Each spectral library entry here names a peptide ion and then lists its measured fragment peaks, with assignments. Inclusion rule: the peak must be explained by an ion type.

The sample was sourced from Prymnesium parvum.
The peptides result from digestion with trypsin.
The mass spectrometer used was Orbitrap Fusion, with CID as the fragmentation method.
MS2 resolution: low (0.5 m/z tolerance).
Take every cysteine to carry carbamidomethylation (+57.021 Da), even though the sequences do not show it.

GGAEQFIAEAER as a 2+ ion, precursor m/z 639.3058
297.13 6 b4-H2O
304.23 15 y2
315.11 10 b4
375.21 40 y3
426.17 6 b5-NH3
443.23 19 b5
504.25 58 y4
505.28 11 y4 13C
557.28 6 y5-H2O
573.25 13 b6-NH3
575.32 100 y5
576.29 17 y5 13C
590.25 31 b6
591.29 8 b6 13C
630.35 19 precursor-H2O^2
685.39 7 b7-H2O
686.30 13 b7-NH3
688.37 52 y6
689.33 14 y6 13C
703.42 52 b7
704.38 13 b7 13C
774.36 33 b8
775.52 8 b8 13C
835.51 51 y7
836.49 22 y7 13C
903.42 23 b9
904.42 9 b9 13C
963.49 26 y8
964.46 11 y8 13C
974.44 9 b10
975.47 7 b10 13C
1103.53 11 b11
Estimated confidence: 99%

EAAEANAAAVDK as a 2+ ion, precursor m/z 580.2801
201.06 17 b2
262.10 62 y2
272.02 16 b3
361.20 31 y3
383.17 27 b4-H2O
432.28 29 y4
571.18 100 precursor-H2O^2
574.19 21 y6
639.28 33 b7-H2O
688.27 25 y7
759.36 42 y8
760.29 22 y8 13C
880.48 20 b10-H2O
Estimated confidence: 99%